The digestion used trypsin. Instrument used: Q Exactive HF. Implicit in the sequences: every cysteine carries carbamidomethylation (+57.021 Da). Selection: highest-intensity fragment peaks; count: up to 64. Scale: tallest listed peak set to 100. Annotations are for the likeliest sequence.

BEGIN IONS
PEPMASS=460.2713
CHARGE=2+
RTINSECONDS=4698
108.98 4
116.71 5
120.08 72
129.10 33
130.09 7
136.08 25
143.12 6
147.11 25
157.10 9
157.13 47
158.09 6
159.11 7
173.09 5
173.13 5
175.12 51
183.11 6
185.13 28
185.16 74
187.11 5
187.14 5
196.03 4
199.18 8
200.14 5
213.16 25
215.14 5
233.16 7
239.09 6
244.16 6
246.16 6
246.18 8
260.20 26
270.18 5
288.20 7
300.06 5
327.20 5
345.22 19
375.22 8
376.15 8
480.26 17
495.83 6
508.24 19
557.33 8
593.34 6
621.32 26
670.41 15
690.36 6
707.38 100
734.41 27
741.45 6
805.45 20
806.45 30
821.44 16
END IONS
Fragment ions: 120.08 is immonium F, 158.09 is y1-NH3, 175.12 is y1, 185.16 is a2, 213.16 is b2, 246.16 is y2, 327.20 is b3, 480.26 is y4, 593.34 is y5, 690.36 is y6-NH3, 707.38 is y6, 806.45 is y7
Sequence: IVNLSFAR, 0.99
Modifications: none | Monoisotopic mass: 918.5287 Da | Precursor error: -0.7 ppm | Share of listed intensity explained: 45% | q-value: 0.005 | Neutral mass: 918.528 Da